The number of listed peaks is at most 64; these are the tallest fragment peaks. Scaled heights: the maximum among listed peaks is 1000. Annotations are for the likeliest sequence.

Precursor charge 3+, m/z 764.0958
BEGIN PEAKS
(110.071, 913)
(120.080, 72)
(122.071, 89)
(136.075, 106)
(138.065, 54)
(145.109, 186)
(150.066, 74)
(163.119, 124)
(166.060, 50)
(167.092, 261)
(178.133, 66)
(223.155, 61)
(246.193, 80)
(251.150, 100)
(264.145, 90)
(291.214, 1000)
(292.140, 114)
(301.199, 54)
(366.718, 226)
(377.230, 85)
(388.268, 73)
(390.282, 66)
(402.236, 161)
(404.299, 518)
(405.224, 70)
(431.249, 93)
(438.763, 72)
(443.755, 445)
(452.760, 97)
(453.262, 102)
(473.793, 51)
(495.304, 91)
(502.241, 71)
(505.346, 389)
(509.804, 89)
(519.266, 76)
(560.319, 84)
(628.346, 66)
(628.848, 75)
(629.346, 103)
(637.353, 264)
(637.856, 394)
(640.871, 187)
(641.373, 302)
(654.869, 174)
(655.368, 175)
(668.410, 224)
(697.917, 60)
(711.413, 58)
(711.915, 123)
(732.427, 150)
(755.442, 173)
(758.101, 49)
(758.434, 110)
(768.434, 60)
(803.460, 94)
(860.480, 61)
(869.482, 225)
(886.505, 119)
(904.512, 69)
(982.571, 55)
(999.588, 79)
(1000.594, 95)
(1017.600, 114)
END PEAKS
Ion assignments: 291.21 [y(1) +K(+144.10)] | 404.30 [y(2) +I] | 505.35 [y(3) +T] | 668.41 [y(4) +Y] | 755.44 [y(5) +S] | 869.48 [y(6) +N] | 982.57 [y(7) +L] | 560.32 [y(8)^2 +H] | 637.35 [y(10)^2 +PG] | 732.43 [b(3) +(+144.10)-WK(+144.10)E] | 366.72 [b(3)^2] | 803.46 [b(4) +A] | 402.24 [b(4)^2] | 904.51 [b(5) +T] | 452.76 [b(5)^2] | 1017.60 [b(6) +I] | 654.87 [b(9)^2 +PGH] | 711.41 [b(10)^2 +L] | 768.43 [b(11)^2 +N] | 628.35 [y(10)-H2O^2] | 886.51 [b(5)-H2O] | 443.76 [b(5)-H2O^2] | 999.59 [b(6)-H2O] | 758.10 [precursor-H2O^3] | 758.43 [precursor-NH3^3] | 223.16 [int(HL-CO)] | 251.15 [int(HL)] | 292.14 [int(PGH)] | 405.22 [int(IPGH)] | 519.27 [int(PGHLN)] | 110.07 [immonium H] | 136.08 [immonium Y] | 145.11 [whole tag] | 453.26 [b(5)^2 13C] | 628.85 [y(10)-H2O^2 13C] | 629.35 [y(10)-H2O^2 13C2] | 637.86 [y(10)^2 13C] | 655.37 [b(9)^2 13C] | 1000.59 [b(6)-H2O 13C]
Putative peptide: (+144.10)-WK(+144.10)EATIPGHLNSYTIK(+144.10) [99%]
Formula: C98[13C]9H168N25[15N]3O27; Calculated mass: 2289.2847 Da; Mass error: -8.3 ppm; Bonds covered: 12 of 15; Protein: Fibronectin (FN1, P02751); Measured neutral mass: 2289.266 Da; Order taken from the database: W1-E3, P7-G8

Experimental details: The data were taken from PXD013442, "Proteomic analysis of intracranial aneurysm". The sample analysed here came from Homo sapiens. Experimental condition: material: brain vessel tissue; groups in itraq mix: control and three intracranial aneurysm subgroups (pooled). Proteins were proteolysed with trypsin. Spectra were acquired by HCD fragmentation; the instrument was LTQ Orbitrap.